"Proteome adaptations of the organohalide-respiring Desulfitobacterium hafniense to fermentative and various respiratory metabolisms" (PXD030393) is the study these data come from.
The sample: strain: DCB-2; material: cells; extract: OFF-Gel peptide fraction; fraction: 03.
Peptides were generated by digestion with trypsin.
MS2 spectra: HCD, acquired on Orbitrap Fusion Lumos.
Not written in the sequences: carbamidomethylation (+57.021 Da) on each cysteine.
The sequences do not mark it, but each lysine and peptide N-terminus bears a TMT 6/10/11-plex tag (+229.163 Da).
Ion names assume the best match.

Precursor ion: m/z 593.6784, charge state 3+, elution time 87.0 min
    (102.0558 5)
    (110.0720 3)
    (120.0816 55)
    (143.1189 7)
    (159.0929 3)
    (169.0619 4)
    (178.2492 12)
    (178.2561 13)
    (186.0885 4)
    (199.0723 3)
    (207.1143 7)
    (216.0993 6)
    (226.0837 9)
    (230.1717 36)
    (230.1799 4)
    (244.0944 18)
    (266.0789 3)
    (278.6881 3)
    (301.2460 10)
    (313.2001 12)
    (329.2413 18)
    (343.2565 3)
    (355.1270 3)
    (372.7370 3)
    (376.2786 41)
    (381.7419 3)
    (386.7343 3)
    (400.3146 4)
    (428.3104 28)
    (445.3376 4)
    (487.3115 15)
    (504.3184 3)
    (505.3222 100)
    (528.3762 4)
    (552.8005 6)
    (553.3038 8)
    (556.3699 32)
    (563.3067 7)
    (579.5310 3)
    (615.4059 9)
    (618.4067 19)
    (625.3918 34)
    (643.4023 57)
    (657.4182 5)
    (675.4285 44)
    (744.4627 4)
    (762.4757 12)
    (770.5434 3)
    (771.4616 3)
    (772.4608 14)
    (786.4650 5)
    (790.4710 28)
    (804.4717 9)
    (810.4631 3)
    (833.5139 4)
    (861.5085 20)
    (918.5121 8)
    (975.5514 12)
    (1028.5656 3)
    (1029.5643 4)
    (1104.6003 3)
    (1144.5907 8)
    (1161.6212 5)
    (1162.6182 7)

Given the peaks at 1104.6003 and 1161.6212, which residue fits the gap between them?
The gap is 57.0209, which matches glycine (G), residue mass 57.0215.

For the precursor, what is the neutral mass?
A neutral mass of 1778.013 Da follows from (m/z − 1.00728) × 3.

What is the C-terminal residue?
Lysine (K).

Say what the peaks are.
376.2786  y1+
505.3222  y2+
618.4067  y3+
675.4285  y4+
804.4717  y5+
918.5121  y6+
329.2413  b1+
428.3104  b2+
556.3699  b3+
643.4023  b4+
790.4710  b5+
861.5085  b6+
975.5514  b7+
1104.6003  b8+
1161.6212  b9+
487.3115  y2-H2O+
657.4182  y4-H2O+
786.4650  y5-H2O+
625.3918  b4-H2O+
772.4608  b5-H2O+
1144.5907  b9-NH3+
301.2460  a1+
400.3146  a2+
528.3762  a3+
615.4059  a4+
762.4757  a5+
833.5139  a6+
186.0885  internal-AN
216.0993  internal-QS
226.0837  internal-NE-H2O
244.0944  internal-NE
102.0558  immonium E
120.0816  immonium F
230.1717  cleaved tag
1162.6182  b9+ 13C

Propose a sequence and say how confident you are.
VVQSFANEGIEK (prob. 99%)